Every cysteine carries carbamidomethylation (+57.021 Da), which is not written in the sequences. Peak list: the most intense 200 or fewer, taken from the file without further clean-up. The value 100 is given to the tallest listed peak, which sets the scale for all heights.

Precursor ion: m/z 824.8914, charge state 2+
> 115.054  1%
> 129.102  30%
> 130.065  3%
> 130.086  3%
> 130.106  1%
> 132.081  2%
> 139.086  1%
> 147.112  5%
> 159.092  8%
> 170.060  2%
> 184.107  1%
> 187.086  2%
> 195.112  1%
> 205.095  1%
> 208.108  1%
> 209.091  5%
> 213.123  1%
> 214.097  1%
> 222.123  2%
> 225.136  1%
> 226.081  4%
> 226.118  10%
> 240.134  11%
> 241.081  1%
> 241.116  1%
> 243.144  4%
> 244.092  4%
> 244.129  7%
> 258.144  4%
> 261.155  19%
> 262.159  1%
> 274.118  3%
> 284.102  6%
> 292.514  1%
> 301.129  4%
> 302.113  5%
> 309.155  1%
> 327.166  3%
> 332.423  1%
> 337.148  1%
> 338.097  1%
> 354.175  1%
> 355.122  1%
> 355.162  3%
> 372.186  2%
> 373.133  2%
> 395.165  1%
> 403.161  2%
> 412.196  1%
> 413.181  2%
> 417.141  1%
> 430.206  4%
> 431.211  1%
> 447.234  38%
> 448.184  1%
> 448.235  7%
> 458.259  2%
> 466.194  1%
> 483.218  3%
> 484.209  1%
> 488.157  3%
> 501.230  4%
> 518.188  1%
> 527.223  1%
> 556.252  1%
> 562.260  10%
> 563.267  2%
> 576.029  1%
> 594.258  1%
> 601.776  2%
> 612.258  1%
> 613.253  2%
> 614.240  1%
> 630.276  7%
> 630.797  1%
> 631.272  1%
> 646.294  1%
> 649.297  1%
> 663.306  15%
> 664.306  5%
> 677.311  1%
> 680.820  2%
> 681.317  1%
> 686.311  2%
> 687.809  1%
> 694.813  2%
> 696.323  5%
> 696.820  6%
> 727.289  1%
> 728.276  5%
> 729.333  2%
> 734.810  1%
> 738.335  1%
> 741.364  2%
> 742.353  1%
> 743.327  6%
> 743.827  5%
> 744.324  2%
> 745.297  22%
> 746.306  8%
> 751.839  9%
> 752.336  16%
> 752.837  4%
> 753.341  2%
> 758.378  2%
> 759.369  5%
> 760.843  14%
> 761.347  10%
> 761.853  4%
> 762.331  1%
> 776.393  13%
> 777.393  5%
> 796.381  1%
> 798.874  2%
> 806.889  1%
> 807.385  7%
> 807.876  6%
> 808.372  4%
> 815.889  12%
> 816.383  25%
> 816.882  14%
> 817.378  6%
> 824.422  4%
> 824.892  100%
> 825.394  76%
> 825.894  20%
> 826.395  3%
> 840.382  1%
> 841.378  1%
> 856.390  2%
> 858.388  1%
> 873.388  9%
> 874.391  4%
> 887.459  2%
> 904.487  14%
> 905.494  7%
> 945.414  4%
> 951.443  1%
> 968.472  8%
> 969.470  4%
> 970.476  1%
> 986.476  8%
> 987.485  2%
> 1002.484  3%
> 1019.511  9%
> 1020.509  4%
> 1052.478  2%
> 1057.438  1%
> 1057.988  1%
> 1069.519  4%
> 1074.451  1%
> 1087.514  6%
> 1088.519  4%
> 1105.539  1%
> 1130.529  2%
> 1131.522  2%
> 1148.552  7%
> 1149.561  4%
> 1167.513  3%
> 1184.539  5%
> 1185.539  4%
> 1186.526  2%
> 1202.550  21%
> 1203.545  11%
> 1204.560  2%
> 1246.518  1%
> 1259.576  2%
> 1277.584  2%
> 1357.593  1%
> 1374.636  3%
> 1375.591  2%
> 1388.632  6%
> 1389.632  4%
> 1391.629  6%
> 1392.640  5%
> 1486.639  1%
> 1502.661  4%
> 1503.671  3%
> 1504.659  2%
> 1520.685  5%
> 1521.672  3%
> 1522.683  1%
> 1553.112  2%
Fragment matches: 147.112 is y(1); 261.155 is y(2); 447.234 is y(3); 562.260 is y(4); 663.306 is y(5); 776.393 is y(6); 904.487 is y(7); 1019.511 is y(8); 1148.552 is y(9); 1277.584 is y(10); 1391.629 is y(11); 696.323 is y(11)(2+); 1520.685 is y(12); 760.843 is y(12)(2+); 258.144 is b(2); 372.186 is b(3); 501.230 is b(4); 630.276 is b(5); 745.297 is b(6); 873.388 is b(7); 986.476 is b(8); 1087.514 is b(9); 1202.550 is b(10); 601.776 is b(10)(2+); 1388.632 is b(11); 694.813 is b(11)(2+); 1502.661 is b(12); 751.839 is b(12)(2+); 129.102 is y(1)-18; 130.086 is y(1)-17; 243.144 is y(2)-18; 244.129 is y(2)-17; 430.206 is y(3)-17; 758.378 is y(6)-18; 759.369 is y(6)-17; 887.459 is y(7)-17; 1002.484 is y(8)-17; 1130.529 is y(9)-18; 1131.522 is y(9)-17; 1259.576 is y(10)-18; 630.797 is y(10)-17(2+); 687.809 is y(11)-17(2+); 752.336 is y(12)-17(2+); 240.134 is b(2)-18; 241.116 is b(2)-17; 354.175 is b(3)-18; 355.162 is b(3)-17; 483.218 is b(4)-18; 484.209 is b(4)-17; 612.258 is b(5)-18; 613.253 is b(5)-17; 727.289 is b(6)-18; 728.276 is b(6)-17; 968.472 is b(8)-18; 1069.519 is b(9)-18; 1184.539 is b(10)-18; 686.311 is b(11)-17(2+); 743.327 is b(12)-17(2+); 815.889 is precursor-18(2+); 816.383 is precursor-17(2+); 824.892 is precursor(2+); 226.081 is internal EN-18; 244.092 is internal EN; 274.118 is internal DW-28; 301.129 is internal WN; 302.113 is internal DW; 355.122 is internal ENE-18; 373.133 is internal ENE; 403.161 is internal TDW; 458.259 is internal DKLT; 488.157 is internal NEED; 159.092 is immonium W; 130.106 is y(1)-18 iso1; 262.159 is y(2) iso1; 431.211 is y(3)-17 iso1; 448.235 is y(3) iso1; 563.267 is y(4) iso1; 664.306 is y(5) iso1; 696.820 is y(11)(2+) iso1; 743.827 is b(12)-17(2+) iso1; 744.324 is b(12)-17(2+) iso2; 746.306 is b(6) iso1; 752.837 is y(12)-17(2+) iso1; 753.341 is y(12)-17(2+) iso2; 761.347 is y(12)(2+) iso1; 761.853 is y(12)(2+) iso2; 777.393 is y(6) iso1; 816.882 is precursor-17(2+) iso1; 817.378 is precursor-17(2+) iso2; 825.394 is precursor(2+) iso1; 825.894 is precursor(2+) iso2; 826.395 is precursor(2+) iso3; 874.391 is b(7) iso1; 905.494 is y(7) iso1; 969.470 is b(8)-18 iso1; 970.476 is b(8)-18 iso2; 987.485 is b(8) iso1; 1020.509 is y(8) iso1; 1088.519 is b(9) iso1; 1149.561 is y(9) iso1; 1185.539 is b(10)-18 iso1; 1203.545 is b(10) iso1; 1389.632 is b(11) iso1; 1392.640 is y(11) iso1; 1503.671 is b(12) iso1
Leading candidate: KENEEDKLTDWNK (high, 99%)
Modified residues: none
Molecular formula: C70H109N19O27
Precursor mass error: -3.5 ppm

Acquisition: The sample was taken from Homo sapiens. Digested with trypsin. Fragmentation | HCD.